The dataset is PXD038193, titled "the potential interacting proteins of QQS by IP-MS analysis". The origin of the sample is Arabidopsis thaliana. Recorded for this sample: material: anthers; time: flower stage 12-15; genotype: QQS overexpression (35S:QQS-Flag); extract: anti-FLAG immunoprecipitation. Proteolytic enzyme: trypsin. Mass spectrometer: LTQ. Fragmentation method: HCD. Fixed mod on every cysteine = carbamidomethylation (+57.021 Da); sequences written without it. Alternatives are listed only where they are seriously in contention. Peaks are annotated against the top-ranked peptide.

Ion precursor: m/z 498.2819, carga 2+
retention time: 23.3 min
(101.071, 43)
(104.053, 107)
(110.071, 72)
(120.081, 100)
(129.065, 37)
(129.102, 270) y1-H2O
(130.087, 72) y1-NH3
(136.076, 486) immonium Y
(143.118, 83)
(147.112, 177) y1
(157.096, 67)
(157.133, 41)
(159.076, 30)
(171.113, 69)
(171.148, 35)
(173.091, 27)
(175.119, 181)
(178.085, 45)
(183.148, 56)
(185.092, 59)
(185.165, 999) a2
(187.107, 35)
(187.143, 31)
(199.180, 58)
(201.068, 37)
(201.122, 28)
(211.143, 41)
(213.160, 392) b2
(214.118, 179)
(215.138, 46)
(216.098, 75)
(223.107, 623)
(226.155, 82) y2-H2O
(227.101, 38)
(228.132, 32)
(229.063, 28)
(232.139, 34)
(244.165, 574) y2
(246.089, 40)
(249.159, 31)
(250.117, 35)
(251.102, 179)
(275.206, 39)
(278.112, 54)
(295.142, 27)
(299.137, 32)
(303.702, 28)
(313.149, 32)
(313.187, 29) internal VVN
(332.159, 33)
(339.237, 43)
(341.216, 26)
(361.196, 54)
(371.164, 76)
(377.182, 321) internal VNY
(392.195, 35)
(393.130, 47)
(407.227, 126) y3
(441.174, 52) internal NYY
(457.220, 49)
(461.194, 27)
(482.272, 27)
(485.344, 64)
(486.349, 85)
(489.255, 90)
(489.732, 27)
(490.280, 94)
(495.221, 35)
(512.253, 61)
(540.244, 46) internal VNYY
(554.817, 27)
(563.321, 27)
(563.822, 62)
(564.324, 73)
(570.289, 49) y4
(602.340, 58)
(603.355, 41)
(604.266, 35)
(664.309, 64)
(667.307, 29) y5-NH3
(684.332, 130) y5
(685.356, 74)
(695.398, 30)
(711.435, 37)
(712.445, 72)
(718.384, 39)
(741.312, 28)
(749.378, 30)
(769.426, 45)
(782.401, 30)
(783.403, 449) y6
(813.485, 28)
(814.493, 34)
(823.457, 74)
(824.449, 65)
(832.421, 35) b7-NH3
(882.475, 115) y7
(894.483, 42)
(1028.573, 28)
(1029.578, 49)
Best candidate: IVVNYYPK 99%
Molecular formula: C49H74N10O12 | Calculated monoisotopic mass: 994.5488 Da | Mass error: +0.5 ppm | Intensity explained: 48% | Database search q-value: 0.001 | Measured neutral mass: 994.549 Da